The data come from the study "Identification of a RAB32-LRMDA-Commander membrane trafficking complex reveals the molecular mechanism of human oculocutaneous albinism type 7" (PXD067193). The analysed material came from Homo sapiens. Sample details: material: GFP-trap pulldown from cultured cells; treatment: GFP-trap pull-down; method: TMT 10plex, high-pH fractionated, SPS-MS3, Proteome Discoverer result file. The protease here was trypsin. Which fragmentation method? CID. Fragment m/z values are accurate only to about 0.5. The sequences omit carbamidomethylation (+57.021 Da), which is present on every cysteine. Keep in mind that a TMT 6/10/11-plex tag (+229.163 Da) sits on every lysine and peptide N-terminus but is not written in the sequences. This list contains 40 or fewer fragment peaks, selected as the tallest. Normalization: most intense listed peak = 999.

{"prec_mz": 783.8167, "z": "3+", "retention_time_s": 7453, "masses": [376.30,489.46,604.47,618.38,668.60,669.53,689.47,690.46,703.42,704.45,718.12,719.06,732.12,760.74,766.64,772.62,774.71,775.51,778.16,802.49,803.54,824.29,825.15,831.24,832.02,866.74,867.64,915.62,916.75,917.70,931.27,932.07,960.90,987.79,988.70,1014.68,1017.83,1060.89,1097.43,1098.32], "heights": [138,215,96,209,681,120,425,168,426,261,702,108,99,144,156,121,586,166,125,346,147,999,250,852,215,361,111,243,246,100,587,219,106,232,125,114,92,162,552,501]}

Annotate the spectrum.
  376.30 y1
  489.46 y2
  604.47 b7++
  618.38 y3
  668.60 b8++
  689.47 y4
  690.46 y4 isotope
  703.42 b5
  718.12 b9++
  774.71 b10++
  778.16 parent-H2O+++
  802.49 y5
  803.54 y5 isotope
  824.29 y10++
  831.24 b11++
  866.74 b12++
  915.62 y6
  931.27 b13++
  960.90 y13++
  987.79 b14++
  1014.68 y7

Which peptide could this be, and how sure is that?
1. SLSADKFQVLLAELK 99%

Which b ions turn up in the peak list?
b5, b7, b8, b9, b10, b11, b12, b13 and b14.